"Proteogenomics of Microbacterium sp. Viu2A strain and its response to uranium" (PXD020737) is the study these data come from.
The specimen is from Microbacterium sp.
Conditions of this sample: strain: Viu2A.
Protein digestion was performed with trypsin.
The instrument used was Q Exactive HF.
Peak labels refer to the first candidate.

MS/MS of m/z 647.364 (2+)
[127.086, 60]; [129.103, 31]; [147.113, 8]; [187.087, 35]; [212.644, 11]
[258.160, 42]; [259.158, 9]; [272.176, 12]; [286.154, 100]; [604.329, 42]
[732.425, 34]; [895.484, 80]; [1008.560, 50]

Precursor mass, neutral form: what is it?
The m/z less the proton mass (1.00728), all multiplied by 2, is 1292.713 Da.

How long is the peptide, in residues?
Residue count: 11.

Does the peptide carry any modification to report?
No reportable modification.

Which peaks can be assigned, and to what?
y(1)+ (147.113); y(6)+ (604.329); y(7)+ (732.425); y(8)+ (895.484); y(9)+ (1008.560); b(2)+ (286.154); y(1)-H2O+ (129.103); a(2)+ (258.160)

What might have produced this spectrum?
VWIYKGDLTAK (prob. 0.99)

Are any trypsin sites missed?
1, C-terminal to K5.

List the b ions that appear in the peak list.
b2.

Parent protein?
30S ribosomal protein S3 (rpsC, A0ACD4B4N2, Microbacterium maritypicum), residues 204 to 214.